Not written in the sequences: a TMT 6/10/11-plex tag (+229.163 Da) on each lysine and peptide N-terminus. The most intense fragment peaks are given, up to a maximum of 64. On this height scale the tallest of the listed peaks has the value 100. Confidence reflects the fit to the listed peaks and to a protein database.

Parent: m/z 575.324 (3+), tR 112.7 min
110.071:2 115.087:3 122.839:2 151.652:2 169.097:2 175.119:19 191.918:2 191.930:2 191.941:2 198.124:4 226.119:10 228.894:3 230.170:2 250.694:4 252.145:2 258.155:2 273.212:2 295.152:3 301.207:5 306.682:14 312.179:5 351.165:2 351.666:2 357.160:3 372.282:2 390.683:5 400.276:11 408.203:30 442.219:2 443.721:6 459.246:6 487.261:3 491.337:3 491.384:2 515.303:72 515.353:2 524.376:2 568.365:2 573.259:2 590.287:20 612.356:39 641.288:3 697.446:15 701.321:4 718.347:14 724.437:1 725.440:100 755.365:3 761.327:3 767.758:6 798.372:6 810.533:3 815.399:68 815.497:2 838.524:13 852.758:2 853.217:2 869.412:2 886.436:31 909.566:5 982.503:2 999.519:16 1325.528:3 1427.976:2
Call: AVDPLIAPQMFHR (near certain)
Elemental formula: C76[13C]4H127N20[15N]O19S
Explained intensity: 86%
Precursor neutral mass: 1722.950 Da
Fragment annotation:
110.071 2 immonium H
115.087 3 ?
122.839 2 ?
151.652 2 ?
169.097 2 int AP
175.119 19 y1
191.918 2 ?
191.930 2 ?
191.941 2 ?
198.124 4 int PQ-CO
226.119 10 int PQ
228.894 3 ?
230.170 2 cleaved tag
250.694 4 ?
252.145 2 ?
258.155 2 ?
273.212 2 a1
295.152 3 y2-NH3
301.207 5 b1
306.682 14 ?
312.179 5 y2
351.165 2 y5-NH3++
351.666 2 ?
357.160 3 int PQM
372.282 2 a2
390.683 5 ?
400.276 11 b2
408.203 30 y6++
442.219 2 y3-NH3
443.721 6 y7++
459.246 6 y3
487.261 3 ?
491.337 3 ?
491.384 2 ?
515.303 72 b3
515.353 2 ?
524.376 2 ?
568.365 2 ?
573.259 2 y4-NH3
590.287 20 y4
612.356 39 b4
641.288 3 int PQMFH
697.446 15 a5
701.321 4 y5-NH3
718.347 14 y5
724.437 1 ?
725.440 100 b5
755.365 3 ?
761.327 3 ?
767.758 6 ?
798.372 6 y6-NH3
810.533 3 a6
815.399 68 y6
815.497 2 ?
838.524 13 b6
852.758 2 ?
853.217 2 ?
869.412 2 y7-NH3
886.436 31 y7
909.566 5 b7
982.503 2 ?
999.519 16 y8
1325.528 3 ?
1427.976 2 ?

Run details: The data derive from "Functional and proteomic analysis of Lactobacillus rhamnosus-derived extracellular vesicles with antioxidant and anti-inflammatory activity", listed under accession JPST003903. Species: Lacticaseibacillus rhamnosus. Conditions of this sample: strain: BS-Pro-8 (KCTC 15876BP); material: bacterial vesicles (extracellular vesicles and cell-derived vesicles, pooled); method: TMT 6-plex, nano-LC C18, Orbitrap Exploris 480; tmt channels: extracellular vesicles and cell-derived vesicles. Digestion of the proteins employed trypsin. Note that fragmentation was by HCD.